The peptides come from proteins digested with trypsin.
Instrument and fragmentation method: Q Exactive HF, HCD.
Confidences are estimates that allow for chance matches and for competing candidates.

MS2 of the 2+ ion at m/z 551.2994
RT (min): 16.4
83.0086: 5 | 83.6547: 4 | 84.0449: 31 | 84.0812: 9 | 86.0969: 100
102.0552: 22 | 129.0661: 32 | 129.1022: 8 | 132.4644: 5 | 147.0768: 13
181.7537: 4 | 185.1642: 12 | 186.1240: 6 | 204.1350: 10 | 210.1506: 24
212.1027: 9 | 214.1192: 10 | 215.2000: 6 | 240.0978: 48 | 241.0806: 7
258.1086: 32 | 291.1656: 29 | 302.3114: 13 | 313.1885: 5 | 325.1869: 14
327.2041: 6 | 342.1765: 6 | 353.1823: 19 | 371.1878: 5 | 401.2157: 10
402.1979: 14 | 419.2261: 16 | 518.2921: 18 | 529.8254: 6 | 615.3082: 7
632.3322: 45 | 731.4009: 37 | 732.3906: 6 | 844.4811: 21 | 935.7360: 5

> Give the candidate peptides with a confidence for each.
EQIVNVQSGK (firm)

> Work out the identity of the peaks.
y2 (204.1350), y3 (291.1656), y4 (419.2261), y5 (518.2921), y6 (632.3322), y7 (731.4009), y8 (844.4811), b2 (258.1086), b3 (371.1878), y1-H2O (129.1022), y2-H2O (186.1240), y4-H2O (401.2157), y4-NH3 (402.1979), y6-NH3 (615.3082), b2-H2O (240.0978), b2-NH3 (241.0806), b3-H2O (353.1823), a1 (102.0552), internal-VN (214.1192), internal-VNV (313.1885), internal-IVN (327.2041), internal-NVQ (342.1765), imm. E-H2O (84.0449), imm. K-NH3 (84.0812), imm. L/I (86.0969)

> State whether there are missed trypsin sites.
There are none.

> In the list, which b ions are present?
b2 and b3.

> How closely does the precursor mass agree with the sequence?
That is an error of +1.5 ppm, since the calculated m/z is 551.2986.